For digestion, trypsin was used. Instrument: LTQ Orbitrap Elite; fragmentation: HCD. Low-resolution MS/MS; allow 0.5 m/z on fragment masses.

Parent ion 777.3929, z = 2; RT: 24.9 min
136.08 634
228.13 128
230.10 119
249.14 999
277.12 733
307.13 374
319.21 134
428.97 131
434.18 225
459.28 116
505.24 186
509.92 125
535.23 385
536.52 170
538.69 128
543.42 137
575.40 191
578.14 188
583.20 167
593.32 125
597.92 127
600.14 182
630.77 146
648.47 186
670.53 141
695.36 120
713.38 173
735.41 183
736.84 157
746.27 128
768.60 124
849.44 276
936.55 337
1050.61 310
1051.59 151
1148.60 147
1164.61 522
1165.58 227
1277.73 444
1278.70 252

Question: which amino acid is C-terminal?
Lysine, K.

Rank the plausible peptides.
1. IYINNSNSITDATK 99%

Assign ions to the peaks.
* 319.21 = y3
* 434.18 = y4
* 535.23 = y5
* 648.47 = y6
* 735.41 = y7
* 849.44 = y8
* 936.55 = y9
* 1050.61 = y10
* 1164.61 = y11
* 583.20 = y11^2+
* 1277.73 = y12
* 277.12 = b2
* 230.10 = y2-H2O
* 249.14 = a2
* 768.60 = precursor-H2O^2+
* 136.08 = Imm-Y
* 1051.59 = y10 isotope
* 1165.58 = y11 isotope
* 1278.70 = y12 isotope